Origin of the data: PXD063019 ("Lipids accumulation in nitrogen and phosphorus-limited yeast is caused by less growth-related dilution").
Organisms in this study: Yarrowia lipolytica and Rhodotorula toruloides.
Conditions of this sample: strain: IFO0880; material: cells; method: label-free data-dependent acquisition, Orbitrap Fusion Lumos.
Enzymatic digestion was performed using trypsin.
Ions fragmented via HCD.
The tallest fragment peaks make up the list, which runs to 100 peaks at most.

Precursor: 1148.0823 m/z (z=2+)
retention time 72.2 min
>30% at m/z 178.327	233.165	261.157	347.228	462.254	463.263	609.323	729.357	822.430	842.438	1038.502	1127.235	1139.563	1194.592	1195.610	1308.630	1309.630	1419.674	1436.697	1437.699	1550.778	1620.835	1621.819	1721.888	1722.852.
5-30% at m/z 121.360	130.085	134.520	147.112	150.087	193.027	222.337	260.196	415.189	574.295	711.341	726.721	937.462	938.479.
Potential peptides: {"FLANQTAIQNGVTDNVFN[Deamidated]SIK": "confident"}
Mods: deamidation on N18
Mass error: -1.8 ppm
Share of listed intensity explained: 59%
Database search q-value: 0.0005
Peaks accounted for:
  130.085 y1-NH3
  147.112 y1
  233.165 a2
  260.196 y2
  261.157 b2
  347.228 y3
  415.189 internal ANQT
  462.254 y4
  574.295 b5
  609.323 y5
  729.357 b7-NH3
  822.430 y7
  842.438 b8-NH3
  937.462 y8
  1038.502 y9
  1139.563 precursor-NH3^2+
  1194.592 y11
  1308.630 y12
  1419.674 y13-NH3
  1436.697 y13
  1620.835 y15
  1721.888 y16